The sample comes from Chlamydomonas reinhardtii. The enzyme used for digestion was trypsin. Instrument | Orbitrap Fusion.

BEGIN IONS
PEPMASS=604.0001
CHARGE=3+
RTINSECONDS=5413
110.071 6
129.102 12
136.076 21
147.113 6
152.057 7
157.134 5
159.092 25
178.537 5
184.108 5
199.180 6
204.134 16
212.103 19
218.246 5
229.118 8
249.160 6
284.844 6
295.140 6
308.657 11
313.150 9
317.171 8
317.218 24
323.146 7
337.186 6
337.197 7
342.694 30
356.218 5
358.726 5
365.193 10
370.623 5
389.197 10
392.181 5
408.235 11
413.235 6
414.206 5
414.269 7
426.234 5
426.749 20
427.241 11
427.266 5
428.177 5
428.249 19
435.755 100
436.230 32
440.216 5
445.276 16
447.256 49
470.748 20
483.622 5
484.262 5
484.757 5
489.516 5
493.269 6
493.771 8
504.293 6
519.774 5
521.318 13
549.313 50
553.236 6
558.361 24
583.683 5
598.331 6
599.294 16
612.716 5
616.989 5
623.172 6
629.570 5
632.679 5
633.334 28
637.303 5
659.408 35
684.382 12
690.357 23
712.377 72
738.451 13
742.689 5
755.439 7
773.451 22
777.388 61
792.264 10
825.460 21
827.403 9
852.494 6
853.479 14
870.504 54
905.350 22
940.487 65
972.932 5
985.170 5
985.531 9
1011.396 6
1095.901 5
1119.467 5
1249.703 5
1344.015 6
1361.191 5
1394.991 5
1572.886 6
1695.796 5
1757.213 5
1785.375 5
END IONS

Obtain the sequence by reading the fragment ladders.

Taking the precursor at m/z 604.0001 with its charge of 3+, we get a neutral mass of 1808.978 Da.

Beginning at water plus a proton (19.018), read the y ions from the C-terminus:
y1 147.113: +128.095 = K
y2 204.134: +57.021 = G
y3 317.218: +113.084 = L/I
y4 445.276: +128.058 = Q
y5 558.361: +113.085 = L/I
y6 659.408: +101.047 = T
y7 773.451: +114.043 = N
y8 870.504: +97.053 = P
y9 985.531: +115.027 = D
From the last y ion to the whole peptide (MH+): 824.45 = residues not identified by this step

b-ion ladder, read starting at the N-terminus, from a single proton (1.007):
b? 365.193: +364.186 = residues not identified by this step
b? 436.230: +71.037 = A
b? 549.313: +113.083 = L/I
b? 712.377: +163.064 = Y
b? 825.460: +113.083 = L/I
b? 940.487: +115.027 = D

These steps get as far as [gap 364.186]ALYLDPNTLQLGK, leaving the gaps open. I and L are not distinguished.

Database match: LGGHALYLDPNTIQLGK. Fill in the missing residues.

Gap 364.186 -> LGGH (364.186)
The whole peptide comes to 1808.978 Da, against 1808.978 measured.

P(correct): 99%
Labelled peaks: immonium H = 110.071, y1-18 = 129.102, immonium Y = 136.076, y1 = 147.113, internal-PN-28 = 184.108, y2 = 204.134, internal-PN = 212.103, internal-LD = 229.118, internal-PNT-18 = 295.140, internal-PNT = 313.150, y3 = 317.218, internal-GGHA = 323.146, a4 = 337.197, b4 = 365.193, internal-YLD = 392.181, a5 = 408.235, b8^2+ = 413.235, internal-PNTI = 426.234, y8-18^2+ = 426.749, y8-17^2+ = 427.241, y4-18 = 427.266, internal-DPNT = 428.177, y4-17 = 428.249, y8^2+ = 435.755, b5 = 436.230, internal-LDPN = 440.216, y4 = 445.276, b9^2+ = 470.748, y9-18^2+ = 484.262, y9-17^2+ = 484.757, y9^2+ = 493.269, a6 = 521.318, b6 = 549.313, y5 = 558.361, y6 = 659.408, a7 = 684.382, b7 = 712.377, y7-18 = 755.439, y7 = 773.451, b8 = 825.460, y8-18 = 852.494, y8-17 = 853.479, y8 = 870.504, b9 = 940.487, y9 = 985.531